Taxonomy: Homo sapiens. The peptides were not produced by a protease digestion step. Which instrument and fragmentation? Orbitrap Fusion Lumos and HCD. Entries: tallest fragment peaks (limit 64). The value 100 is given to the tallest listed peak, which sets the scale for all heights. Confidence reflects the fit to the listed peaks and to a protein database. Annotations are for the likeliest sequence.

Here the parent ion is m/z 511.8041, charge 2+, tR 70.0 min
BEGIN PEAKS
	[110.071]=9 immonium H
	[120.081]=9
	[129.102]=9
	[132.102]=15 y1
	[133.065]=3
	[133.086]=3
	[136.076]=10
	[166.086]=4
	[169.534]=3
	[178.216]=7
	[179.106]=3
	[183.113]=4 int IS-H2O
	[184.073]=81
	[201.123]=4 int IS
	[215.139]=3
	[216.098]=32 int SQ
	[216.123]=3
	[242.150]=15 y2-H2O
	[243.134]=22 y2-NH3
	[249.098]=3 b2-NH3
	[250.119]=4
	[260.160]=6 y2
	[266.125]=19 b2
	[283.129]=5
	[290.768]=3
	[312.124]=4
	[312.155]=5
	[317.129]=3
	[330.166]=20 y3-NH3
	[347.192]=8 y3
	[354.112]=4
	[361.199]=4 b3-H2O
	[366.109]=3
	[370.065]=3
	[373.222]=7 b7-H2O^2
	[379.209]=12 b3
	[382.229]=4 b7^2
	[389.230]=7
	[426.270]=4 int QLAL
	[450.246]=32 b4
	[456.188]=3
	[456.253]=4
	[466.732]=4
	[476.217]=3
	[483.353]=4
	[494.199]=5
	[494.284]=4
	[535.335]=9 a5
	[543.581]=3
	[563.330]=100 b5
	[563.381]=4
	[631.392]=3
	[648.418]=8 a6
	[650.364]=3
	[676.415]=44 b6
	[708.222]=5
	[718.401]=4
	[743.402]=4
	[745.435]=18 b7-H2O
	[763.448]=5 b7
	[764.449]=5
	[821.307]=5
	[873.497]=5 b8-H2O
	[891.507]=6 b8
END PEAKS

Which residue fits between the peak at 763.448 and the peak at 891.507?
Peak-to-peak difference 128.059; matches glutamine (Q), residue mass 128.059.

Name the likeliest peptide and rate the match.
{"HQLALISQL": "99%"}

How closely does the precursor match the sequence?
Error in ppm: +1.6 (calculated m/z 511.8033).

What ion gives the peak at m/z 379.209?
Assignment for m/z 379.209: b3, i.e. the first 3 residues (HQL), charge 1+.

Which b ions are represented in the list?
b2, b3, b4, b5, b6, b7 and b8.